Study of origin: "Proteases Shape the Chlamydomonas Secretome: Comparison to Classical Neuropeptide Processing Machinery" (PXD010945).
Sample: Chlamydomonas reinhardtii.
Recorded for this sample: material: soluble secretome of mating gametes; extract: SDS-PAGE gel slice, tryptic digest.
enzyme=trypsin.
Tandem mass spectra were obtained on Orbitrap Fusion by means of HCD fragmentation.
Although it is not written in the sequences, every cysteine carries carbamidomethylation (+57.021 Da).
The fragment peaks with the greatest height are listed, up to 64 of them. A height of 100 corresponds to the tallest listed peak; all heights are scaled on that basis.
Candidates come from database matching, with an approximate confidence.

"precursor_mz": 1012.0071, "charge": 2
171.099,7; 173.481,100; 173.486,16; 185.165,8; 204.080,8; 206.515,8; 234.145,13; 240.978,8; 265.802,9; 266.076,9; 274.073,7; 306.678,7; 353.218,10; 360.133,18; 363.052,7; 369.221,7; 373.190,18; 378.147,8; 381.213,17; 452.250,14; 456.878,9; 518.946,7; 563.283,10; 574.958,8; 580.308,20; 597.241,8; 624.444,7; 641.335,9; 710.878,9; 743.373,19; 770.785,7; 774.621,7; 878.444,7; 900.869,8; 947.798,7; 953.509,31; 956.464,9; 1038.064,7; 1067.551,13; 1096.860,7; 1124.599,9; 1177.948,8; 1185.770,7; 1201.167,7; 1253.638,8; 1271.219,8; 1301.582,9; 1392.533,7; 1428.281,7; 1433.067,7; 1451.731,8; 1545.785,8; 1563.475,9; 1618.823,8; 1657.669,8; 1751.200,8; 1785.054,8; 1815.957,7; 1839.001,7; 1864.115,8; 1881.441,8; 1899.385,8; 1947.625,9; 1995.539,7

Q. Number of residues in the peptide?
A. Its length is 18 residues.

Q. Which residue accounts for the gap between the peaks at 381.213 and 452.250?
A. For a gap of 71.037, the match is alanine (A), with residue mass 71.037.

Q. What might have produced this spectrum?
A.
1) LVCAQAQNANPLYQAFSK, probability 0.99

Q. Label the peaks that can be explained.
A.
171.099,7 unknown; 173.481,100 unknown; 173.486,16 unknown; 185.165,8 a2+; 204.080,8 unknown; 206.515,8 unknown; 234.145,13 y2+; 240.978,8 unknown; 265.802,9 unknown; 266.076,9 unknown; 274.073,7 unknown; 306.678,7 unknown; 353.218,10 unknown; 360.133,18 internal CAQ; 363.052,7 unknown; 369.221,7 unknown; 373.190,18 b3+; 378.147,8 unknown; 381.213,17 y3+; 452.250,14 y4+; 456.878,9 unknown; 518.946,7 unknown; 563.283,10 y5-NH3+; 574.958,8 unknown; 580.308,20 y5+; 597.241,8 unknown; 624.444,7 unknown; 641.335,9 unknown; 710.878,9 unknown; 743.373,19 y6+; 770.785,7 unknown; 774.621,7 unknown; 878.444,7 unknown; 900.869,8 unknown; 947.798,7 unknown; 953.509,31 y8+; 956.464,9 b9+; 1038.064,7 unknown; 1067.551,13 y9+; 1096.860,7 unknown; 1124.599,9 unknown; 1177.948,8 unknown; 1185.770,7 unknown; 1201.167,7 unknown; 1253.638,8 unknown; 1271.219,8 unknown; 1301.582,9 unknown; 1392.533,7 unknown; 1428.281,7 unknown; 1433.067,7 unknown; 1451.731,8 y13+; 1545.785,8 unknown; 1563.475,9 unknown; 1618.823,8 unknown; 1657.669,8 unknown; 1751.200,8 unknown; 1785.054,8 unknown; 1815.957,7 unknown; 1839.001,7 unknown; 1864.115,8 unknown; 1881.441,8 unknown; 1899.385,8 unknown; 1947.625,9 unknown; 1995.539,7 unknown

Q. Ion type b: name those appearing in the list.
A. b3 and b9.

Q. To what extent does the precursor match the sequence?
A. Computed m/z 1012.0069, giving +0.2 ppm error.